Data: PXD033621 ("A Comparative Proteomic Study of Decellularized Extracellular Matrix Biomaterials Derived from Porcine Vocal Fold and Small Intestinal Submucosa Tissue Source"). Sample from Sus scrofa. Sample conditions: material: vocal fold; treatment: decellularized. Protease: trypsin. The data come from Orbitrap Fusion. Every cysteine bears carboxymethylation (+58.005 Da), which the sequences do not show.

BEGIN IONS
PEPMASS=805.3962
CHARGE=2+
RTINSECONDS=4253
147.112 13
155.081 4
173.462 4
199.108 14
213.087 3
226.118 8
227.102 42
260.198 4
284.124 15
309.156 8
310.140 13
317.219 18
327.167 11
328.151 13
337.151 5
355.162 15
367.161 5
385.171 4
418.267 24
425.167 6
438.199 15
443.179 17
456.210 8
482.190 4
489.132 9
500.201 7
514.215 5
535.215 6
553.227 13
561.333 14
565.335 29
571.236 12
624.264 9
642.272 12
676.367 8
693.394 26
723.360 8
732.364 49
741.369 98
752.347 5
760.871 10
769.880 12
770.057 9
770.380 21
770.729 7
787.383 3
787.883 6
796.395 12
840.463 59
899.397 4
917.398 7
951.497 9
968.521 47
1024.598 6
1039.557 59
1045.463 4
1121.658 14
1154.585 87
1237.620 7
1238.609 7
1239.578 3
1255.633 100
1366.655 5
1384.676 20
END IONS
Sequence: AGPETDAQFQFTGIK
Est. probability: 99%
Monoisotopic mass: 1608.7784 Da
Intensity explained: 88%
Backbone bonds with an ion: 14 of 14
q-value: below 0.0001
Protein match: ATP synthase membrane subunit k (ATP5MK, A0A4X1TN07)
Species: Sus scrofa
Measured neutral mass: 1608.778 Da
Residues whose order the peaks leave open: none
Identified fragments:
y1: 147.112
int GP: 155.081
int PE-CO: 199.108
b3: 226.118
int PE: 227.102
y2: 260.198
int GPE: 284.124
int PET-H2O: 310.140
y3: 317.219
a4: 327.167
int PET: 328.151
b4-H2O: 337.151
b4: 355.162
int GPET: 385.171
y4: 418.267
b5-H2O: 438.199
int PETD: 443.179
b5: 456.210
int PETDA: 514.215
b6-H2O: 553.227
y5: 565.335
b6: 571.236
b7-H2O: 624.264
b7: 642.272
y6-NH3: 676.367
y6: 693.394
y13-H2O++: 732.364
y13++: 741.369
y14-H2O++: 760.871
y14++: 769.880
y14++ isotope: 770.380
prec-H2O++: 796.395
y7: 840.463
b9-H2O: 899.397
b9: 917.398
y8-NH3: 951.497
y8: 968.521
y9: 1039.557
b10: 1045.463
y10: 1154.585
y11-H2O: 1237.620
y11-NH3: 1238.609
y11: 1255.633
y12-H2O: 1366.655
y12: 1384.676